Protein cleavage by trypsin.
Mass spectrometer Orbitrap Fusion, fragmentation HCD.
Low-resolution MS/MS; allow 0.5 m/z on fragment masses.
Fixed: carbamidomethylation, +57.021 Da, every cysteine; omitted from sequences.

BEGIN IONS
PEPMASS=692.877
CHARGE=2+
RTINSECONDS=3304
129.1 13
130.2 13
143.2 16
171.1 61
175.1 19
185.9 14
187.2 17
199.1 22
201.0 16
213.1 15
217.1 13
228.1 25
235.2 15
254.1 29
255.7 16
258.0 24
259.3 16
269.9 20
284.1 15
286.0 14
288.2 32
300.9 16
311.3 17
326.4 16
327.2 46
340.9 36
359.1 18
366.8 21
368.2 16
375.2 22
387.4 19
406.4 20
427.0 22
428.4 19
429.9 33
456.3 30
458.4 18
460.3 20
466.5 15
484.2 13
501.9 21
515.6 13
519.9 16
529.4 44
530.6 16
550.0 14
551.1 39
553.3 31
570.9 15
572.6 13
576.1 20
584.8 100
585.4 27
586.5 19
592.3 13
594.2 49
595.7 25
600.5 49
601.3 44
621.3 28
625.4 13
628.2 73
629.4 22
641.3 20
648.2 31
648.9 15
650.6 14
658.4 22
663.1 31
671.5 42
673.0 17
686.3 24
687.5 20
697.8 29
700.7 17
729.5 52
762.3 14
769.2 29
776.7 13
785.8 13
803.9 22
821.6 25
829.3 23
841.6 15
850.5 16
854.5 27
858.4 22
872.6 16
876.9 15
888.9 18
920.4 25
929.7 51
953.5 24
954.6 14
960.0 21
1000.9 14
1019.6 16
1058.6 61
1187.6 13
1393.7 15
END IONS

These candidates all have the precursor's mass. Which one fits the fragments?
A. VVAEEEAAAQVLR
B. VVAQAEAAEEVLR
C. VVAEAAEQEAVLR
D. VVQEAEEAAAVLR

Pick D, VVQEAEEAAAVLR. b and y ions with a match: 8 for A, 8 for B, 7 for C and 17 for D.

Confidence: 99%
Peak assignments: a(2) at 171.1, y(10) at 1058.6, y(7) at 729.5, y(9) at 929.7, y(6) at 600.5, y(11)^2 at 594.2, b(3) at 327.2, y(5) at 529.4, y(8)^2 at 429.9, y(2) at 288.2, b(4) at 456.3, y(8) at 858.4, b(2) at 199.1, y(1) at 175.1, a(4) at 428.4, y(3) at 387.4, y(4) at 458.4, y(6)^2 at 300.9, y(5) 13C at 530.6